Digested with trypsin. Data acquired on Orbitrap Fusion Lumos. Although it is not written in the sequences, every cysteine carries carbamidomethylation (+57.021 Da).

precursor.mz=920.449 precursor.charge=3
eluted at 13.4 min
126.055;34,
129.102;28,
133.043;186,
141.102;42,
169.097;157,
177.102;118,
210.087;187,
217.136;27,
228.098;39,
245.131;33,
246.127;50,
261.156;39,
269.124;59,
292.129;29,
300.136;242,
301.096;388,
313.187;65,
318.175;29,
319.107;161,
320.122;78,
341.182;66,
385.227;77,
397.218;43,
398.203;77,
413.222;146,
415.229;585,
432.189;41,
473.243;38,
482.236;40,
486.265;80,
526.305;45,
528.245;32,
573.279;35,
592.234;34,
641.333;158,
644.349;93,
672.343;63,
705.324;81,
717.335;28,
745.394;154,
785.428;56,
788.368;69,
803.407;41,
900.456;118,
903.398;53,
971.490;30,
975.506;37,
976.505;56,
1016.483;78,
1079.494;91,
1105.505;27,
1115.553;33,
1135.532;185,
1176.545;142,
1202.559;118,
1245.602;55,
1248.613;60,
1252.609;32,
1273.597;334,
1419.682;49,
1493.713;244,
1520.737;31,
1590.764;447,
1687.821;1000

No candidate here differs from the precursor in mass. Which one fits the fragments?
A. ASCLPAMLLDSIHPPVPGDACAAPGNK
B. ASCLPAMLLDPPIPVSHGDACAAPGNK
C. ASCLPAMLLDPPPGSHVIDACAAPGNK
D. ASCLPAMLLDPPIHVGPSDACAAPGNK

C fits best. Compare the matched b and y ions: 11 for A, 13 for B, 15 for C and 12 for D.

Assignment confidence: high
Ion assignments: 1687.821 y17; 415.229 y4; 1590.764 y16; 301.096 b3-H2O; 1493.713 y15; 300.136 int(PAM); 133.043 imm. C(cam); 319.107 b3; 641.333 int(PAMLLD); 169.097 int(PA); 413.222 int(LPAM); 486.265 y5; 1016.483 y10; 398.203 y4-NH3; 788.368 y8; 1248.613 b12-H2O; 269.124 int(PGN); 903.398 y9; 526.305 int(PAMLL); 397.218 y4-H2O; 141.102 int(PA-CO); 432.189 b4; 261.156 y2; 473.243 int(MLLD); 573.279 int(PPPGSH); 245.131 int(ML); 1115.553 y11; 1252.609 y12; 318.175 y3; 717.335 y7; 129.102 y1-H2O; 217.136 int(ML-CO)